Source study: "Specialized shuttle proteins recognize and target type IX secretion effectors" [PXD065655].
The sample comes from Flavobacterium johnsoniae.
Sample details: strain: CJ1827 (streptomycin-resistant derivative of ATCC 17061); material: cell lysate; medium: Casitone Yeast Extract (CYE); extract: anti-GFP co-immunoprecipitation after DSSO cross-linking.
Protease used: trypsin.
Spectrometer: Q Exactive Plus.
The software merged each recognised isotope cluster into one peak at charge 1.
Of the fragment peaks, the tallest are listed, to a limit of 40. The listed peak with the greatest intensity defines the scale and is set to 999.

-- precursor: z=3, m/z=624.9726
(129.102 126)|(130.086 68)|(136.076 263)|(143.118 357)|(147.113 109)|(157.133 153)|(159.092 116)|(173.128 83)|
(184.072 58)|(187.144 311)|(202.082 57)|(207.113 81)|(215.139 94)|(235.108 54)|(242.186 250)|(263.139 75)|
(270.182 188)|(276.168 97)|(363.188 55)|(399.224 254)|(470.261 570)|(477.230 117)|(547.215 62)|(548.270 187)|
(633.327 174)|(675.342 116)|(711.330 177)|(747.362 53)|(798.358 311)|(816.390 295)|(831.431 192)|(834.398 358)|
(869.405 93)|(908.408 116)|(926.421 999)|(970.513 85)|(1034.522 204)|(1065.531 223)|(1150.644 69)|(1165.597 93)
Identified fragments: 147.11 is y1, 363.19 is y3, 477.23 is y4, 548.27 is y5, 711.33 is y6, 798.36 is y7, 869.41 is y8, 926.42 is y9, 270.18 is b2, 399.22 is b3, 470.26 is b4, 633.33 is b5, 747.36 is b6, 834.40 is b7, 129.10 is y1-H2O, 130.09 is y1-NH3, 908.41 is y9-H2O, 816.39 is b7-H2O, 143.12 is a1, 242.19 is a2, 184.07 is int(NS-H2O), 202.08 is int(NS), 207.11 is int(AY-CO), 235.11 is int(AY), 136.08 is Imm-Y
Best candidate: (cam)-IVEAYNSIGASYANTDK
Probability correct: 0.75